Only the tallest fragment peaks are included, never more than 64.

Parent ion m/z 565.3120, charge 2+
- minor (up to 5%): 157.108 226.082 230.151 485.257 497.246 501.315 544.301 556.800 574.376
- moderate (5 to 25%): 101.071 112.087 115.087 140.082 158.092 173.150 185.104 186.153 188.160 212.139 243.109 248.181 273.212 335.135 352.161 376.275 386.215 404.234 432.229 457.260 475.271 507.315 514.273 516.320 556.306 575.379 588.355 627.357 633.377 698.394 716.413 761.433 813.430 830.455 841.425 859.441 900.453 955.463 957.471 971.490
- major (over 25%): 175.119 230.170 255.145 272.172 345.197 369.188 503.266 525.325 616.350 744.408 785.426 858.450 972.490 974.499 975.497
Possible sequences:
1. [TMT6plex]-DSAIQNPR (99%)
Mods: a TMT 6/10/11-plex tag on the N-terminus
Theoretical neutral mass: 1128.6090 Da
Precursor error: +0.4 ppm
Backbone bonds with an ion: 7 of 7
Protein: GPI inositol-deacylase (Pgap1, Q765A7)
Species: Rattus norvegicus
Fragment ions: 101.071 (imm. Q) | 112.087 (imm. R-NH3) | 157.108 (y1-H2O) | 158.092 (y1-NH3) | 175.119 (y1) | 230.170 (tag ion) | 243.109 (internal QN) | 255.145 (y2-NH3) | 272.172 (y2) | 345.197 (b1) | 369.188 (y3-NH3) | 386.215 (y3) | 404.234 (a2) | 432.229 (b2) | 475.271 (a3) | 485.257 (b3-H2O) | 497.246 (y4-NH3) | 503.266 (b3) | 514.273 (y4) | 556.306 (prec-H2O²⁺) | 556.800 (prec-NH3²⁺) | 588.355 (a4) | 616.350 (b4) | 627.357 (y5) | 698.394 (y6) | 716.413 (a5) | 744.408 (b5) | 785.426 (y7) | 830.455 (a6) | 841.425 (b6-NH3) | 858.450 (b6)

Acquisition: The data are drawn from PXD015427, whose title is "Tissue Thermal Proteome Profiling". The biological material was derived from Rattus norvegicus. Digestion: trypsin. Setup: Q Exactive, HCD.